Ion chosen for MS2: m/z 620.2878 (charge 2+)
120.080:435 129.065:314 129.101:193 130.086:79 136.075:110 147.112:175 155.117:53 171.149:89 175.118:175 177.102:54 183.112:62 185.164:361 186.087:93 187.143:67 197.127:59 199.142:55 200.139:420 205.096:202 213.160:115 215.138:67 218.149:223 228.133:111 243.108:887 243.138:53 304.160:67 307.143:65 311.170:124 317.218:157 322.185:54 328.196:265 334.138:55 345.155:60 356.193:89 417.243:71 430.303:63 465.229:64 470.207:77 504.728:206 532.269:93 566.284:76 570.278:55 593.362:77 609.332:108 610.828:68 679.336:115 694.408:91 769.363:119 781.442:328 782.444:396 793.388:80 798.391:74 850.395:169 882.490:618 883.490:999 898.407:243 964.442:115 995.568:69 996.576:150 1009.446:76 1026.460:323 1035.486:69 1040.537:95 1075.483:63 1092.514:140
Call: FGANGNFDIER
Reliability: strong
Chemical formula: C54H78N16O18
Monoisotopic mass: 1238.5680 Da
Bonds covered: 8 of 10
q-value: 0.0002
Taxon: Caenorhabditis elegans
Interpreted peaks: 120.080 is immonium F, 175.118 is y1, 177.102 is a2, 205.096 is b2, 304.160 is y2, 417.243 is y3, 532.269 is y4, 679.336 is y5, 850.395 is y7, 964.442 is y8, 1035.486 is y9, 1075.483 is y10-NH3

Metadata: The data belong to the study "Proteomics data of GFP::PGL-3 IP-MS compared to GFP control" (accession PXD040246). The sample analysed here came from Caenorhabditis elegans. Recorded for this sample: material: embryos; treatment: heat stress (26 °C); extract: GFP-Trap immunoprecipitation. Proteins were cut into peptides with trypsin. For these measurements the instrument was Orbitrap Exploris 480 and fragmentation was done by HCD.